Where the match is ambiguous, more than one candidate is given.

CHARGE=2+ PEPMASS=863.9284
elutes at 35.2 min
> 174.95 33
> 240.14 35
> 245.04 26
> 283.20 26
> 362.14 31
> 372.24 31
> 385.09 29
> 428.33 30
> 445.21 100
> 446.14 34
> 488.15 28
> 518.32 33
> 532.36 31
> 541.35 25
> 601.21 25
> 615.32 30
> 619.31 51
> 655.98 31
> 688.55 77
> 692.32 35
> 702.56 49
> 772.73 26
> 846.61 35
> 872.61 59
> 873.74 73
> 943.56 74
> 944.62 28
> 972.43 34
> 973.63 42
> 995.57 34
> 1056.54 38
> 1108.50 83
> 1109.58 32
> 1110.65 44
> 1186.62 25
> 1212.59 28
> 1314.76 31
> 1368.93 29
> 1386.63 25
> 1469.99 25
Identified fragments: y(5) = 445.21 | y(6) = 532.36 | y(10) = 995.57 | y(11) = 1108.50 | b(7) = 846.61 | y(5)-NH3 = 428.33 | b(2)-H2O = 240.14 | b(4)-H2O = 488.15 | y(7)-H2O or b(5)-H2O = 601.21 | y(7) or b(5) = 619.31 | y(5) isotope = 446.14 | y(11) isotope = 1109.58
Peptide matches:
  EKTFLLNMMSSPGSGK (99%)
PTMs: none
Explained intensity: 33%
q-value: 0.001
Order taken from the database: E1-L5, M8-S10, P12-K16

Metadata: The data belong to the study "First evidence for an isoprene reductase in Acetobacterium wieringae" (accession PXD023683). Conditions of this sample: organism: enrichment culture (Acetobacterium wieringae and Comamonas sp.); material: cells; medium: H2/bicarbonate minimal medium; treatment: isoprene; time: 10 days. Digestion enzyme: trypsin. Data were collected with HCD fragmentation on Orbitrap Fusion Lumos. The fragment scans are low resolution (about ±0.5 m/z).